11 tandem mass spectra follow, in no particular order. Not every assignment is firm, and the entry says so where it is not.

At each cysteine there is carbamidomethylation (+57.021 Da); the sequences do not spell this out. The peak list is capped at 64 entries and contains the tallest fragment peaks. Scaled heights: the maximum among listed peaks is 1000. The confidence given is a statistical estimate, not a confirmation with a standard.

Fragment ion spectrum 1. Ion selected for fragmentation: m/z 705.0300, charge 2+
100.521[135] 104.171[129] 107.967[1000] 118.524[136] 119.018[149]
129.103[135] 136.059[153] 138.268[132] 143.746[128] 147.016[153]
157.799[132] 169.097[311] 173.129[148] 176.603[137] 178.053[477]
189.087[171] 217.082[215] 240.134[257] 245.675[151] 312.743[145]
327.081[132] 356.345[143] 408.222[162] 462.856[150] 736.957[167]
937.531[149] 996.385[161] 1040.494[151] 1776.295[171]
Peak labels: no ion series assigned
Sequence: unknown

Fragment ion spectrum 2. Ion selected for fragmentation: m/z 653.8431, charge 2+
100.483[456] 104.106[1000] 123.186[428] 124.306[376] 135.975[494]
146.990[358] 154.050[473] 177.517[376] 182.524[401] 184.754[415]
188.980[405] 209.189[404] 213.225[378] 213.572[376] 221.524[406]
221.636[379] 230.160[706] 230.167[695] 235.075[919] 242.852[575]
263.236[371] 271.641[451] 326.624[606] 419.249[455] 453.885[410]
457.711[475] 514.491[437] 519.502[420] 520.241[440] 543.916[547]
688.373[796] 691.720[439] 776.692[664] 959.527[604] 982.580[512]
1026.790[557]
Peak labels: y9 at 959.527, b2 at 235.075
Sequence: M[+15.9949]SLQLGTAGKER [weak, 40%]; or another sequence or form [weak, 60%]

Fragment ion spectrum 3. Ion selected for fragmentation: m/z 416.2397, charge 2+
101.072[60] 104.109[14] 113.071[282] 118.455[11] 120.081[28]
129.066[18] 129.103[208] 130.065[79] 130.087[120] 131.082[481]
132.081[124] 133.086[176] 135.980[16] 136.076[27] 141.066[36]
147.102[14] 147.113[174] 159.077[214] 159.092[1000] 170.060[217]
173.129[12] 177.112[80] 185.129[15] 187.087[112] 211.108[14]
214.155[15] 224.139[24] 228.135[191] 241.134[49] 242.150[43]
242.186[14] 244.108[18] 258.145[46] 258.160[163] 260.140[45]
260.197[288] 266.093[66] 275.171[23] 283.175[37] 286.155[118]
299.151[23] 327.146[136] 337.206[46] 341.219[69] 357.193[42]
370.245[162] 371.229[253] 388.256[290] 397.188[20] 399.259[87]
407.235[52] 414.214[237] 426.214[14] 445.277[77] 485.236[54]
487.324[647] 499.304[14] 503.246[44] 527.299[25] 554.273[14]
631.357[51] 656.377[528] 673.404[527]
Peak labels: y1 at 147.113, y2 at 260.197, y3 at 388.256, y4 at 487.324, y5 at 673.404, y5++ at 337.206, b2 at 159.077, y1-H2O at 129.103, y1-NH3 at 130.087, y2-H2O at 242.186, y3-H2O at 370.245, y3-NH3 at 371.229, y5-NH3 at 656.377, b2-H2O at 141.066, b3-H2O at 327.146, b4-H2O at 426.214, b5-H2O at 554.273, a2 at 131.082, precursor-H2O++ at 407.235, internal QL-CO at 214.155, internal VQ at 228.135, internal QL at 242.150, internal WV-CO at 258.160, internal WV at 286.155, internal VQL at 341.219, internal WVQ at 414.214, internal WVQL at 527.299, immonium Q at 101.072, immonium W at 159.092
Sequence: GTWVQLK [strong, 85%]; or another sequence or form [very weak, 15%]

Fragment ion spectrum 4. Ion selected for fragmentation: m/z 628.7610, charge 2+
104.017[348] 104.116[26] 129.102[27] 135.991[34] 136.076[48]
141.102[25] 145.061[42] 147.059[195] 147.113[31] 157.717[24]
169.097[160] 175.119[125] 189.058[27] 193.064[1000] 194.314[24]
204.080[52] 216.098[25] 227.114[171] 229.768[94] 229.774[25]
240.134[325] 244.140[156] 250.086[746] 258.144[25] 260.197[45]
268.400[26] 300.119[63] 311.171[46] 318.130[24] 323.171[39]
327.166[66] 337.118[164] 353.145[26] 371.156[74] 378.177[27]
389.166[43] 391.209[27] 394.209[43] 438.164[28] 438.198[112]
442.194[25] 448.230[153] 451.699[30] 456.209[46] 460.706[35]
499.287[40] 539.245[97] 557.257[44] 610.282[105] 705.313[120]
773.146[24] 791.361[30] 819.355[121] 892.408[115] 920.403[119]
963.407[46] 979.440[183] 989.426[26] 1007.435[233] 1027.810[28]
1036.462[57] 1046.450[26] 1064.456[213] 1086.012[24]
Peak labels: no ion series assigned
Sequence: no peptide assigned

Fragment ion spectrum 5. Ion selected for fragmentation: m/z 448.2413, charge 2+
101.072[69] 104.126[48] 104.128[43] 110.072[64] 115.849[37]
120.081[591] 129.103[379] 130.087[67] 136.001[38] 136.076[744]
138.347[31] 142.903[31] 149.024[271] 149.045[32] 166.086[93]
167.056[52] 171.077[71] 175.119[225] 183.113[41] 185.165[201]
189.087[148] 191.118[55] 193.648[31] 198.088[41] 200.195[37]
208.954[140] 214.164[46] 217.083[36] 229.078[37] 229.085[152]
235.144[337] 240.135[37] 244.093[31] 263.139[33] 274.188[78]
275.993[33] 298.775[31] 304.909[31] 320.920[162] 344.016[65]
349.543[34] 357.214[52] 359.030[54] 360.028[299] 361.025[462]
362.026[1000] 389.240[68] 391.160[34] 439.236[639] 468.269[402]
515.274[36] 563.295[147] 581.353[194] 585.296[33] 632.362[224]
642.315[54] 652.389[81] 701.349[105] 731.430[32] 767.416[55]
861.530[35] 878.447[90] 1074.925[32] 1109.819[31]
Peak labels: y1 at 175.119, y2 at 274.188, y4 at 468.269, y5 at 581.353, y6 at 652.389, y7 at 767.416, b2 at 244.093, a1 at 101.072, precursor-H2O++ at 439.236, immonium H at 110.072
Sequence: QDALGHVR [strong, 90%]

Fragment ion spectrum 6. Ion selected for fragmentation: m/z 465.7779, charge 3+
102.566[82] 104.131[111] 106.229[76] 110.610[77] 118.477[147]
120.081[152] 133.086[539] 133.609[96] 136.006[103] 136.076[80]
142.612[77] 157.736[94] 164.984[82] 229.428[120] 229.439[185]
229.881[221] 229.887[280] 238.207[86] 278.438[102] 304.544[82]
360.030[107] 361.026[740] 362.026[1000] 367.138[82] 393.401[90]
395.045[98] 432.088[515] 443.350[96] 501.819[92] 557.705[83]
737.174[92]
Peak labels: no ion series assigned
Sequence: no peptide assigned

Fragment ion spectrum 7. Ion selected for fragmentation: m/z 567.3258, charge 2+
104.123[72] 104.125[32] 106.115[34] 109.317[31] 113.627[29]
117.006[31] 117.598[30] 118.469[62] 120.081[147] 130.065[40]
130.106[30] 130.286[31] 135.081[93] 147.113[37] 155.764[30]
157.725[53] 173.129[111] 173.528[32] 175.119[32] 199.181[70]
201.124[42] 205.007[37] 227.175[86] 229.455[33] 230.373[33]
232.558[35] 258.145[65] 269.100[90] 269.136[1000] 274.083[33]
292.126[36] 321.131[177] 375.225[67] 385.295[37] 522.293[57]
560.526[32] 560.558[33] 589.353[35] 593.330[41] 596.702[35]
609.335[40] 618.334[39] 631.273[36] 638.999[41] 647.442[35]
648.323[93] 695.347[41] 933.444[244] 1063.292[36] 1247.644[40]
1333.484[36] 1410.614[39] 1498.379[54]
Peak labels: no ion series assigned
Sequence: unassigned

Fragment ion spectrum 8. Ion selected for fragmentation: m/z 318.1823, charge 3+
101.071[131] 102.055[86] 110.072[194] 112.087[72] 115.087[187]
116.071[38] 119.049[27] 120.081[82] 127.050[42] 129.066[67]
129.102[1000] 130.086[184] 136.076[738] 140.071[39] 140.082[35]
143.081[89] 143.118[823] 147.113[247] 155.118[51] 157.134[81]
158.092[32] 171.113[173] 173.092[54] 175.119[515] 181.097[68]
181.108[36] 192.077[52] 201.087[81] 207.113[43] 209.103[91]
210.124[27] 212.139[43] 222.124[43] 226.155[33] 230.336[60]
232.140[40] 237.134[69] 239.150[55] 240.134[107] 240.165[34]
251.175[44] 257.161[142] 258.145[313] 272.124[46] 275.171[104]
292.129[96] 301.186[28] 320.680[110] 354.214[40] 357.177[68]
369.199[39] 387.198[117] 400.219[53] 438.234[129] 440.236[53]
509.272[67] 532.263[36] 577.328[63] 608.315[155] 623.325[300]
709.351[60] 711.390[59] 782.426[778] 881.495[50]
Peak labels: y1 at 175.119, y3 at 387.198, y5++ at 320.680, y6 at 711.390, y7 at 782.426, y8 at 881.495, b2 at 171.113, y1-NH3 at 158.092, y5-NH3 at 623.325, a2 at 143.118, internal AAP at 240.134, immonium R-NH3 at 112.087
Sequence: AVAAPRPDR [strong, 95%]

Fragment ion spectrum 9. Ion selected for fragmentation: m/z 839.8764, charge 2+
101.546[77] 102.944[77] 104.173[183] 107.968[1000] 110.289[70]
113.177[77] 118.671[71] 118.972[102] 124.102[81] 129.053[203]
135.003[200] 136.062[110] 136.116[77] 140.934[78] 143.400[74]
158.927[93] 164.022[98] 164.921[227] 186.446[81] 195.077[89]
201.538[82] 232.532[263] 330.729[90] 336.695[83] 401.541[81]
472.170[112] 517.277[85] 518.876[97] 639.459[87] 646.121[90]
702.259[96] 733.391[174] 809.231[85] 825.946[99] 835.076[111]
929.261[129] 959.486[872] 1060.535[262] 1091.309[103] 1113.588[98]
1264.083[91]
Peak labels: y7 at 733.391, y9 at 959.486, y10 at 1060.535, b5-H2O at 472.170, b7-H2O at 702.259
Sequence: ETDGSETPEPFAAEAK [weak, 60%]; or another sequence or form [weak, 40%]

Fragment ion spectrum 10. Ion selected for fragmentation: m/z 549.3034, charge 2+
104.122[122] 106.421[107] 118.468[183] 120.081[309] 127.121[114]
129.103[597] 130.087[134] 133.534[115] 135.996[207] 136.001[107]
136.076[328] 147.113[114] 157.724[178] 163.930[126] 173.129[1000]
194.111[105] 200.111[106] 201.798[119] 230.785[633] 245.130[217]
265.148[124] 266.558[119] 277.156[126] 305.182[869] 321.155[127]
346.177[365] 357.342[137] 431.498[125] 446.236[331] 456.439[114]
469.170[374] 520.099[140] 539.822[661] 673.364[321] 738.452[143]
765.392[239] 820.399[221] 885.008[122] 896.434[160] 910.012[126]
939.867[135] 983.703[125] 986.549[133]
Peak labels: no ion series assigned
Sequence: not identified

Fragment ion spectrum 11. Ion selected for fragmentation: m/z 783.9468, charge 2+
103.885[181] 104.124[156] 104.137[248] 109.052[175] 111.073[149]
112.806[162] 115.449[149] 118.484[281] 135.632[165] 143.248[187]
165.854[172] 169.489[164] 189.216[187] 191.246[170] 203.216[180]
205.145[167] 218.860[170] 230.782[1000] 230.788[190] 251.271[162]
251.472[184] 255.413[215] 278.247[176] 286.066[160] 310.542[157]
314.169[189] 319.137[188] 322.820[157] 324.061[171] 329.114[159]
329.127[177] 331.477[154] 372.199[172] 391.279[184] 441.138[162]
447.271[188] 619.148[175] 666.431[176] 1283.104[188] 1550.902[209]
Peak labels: y5 at 666.431
Sequence: NSSFLSKHKIIHR [weak, 60%]; or another sequence or form [weak, 40%]

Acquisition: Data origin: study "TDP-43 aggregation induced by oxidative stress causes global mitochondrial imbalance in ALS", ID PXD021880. The sample was taken from Mus musculus. Protease used: trypsin. These spectra were measured on Q Exactive HF. The peak lists were processed by MaxQuant, which moves fragments of known charge to their 1+ m/z.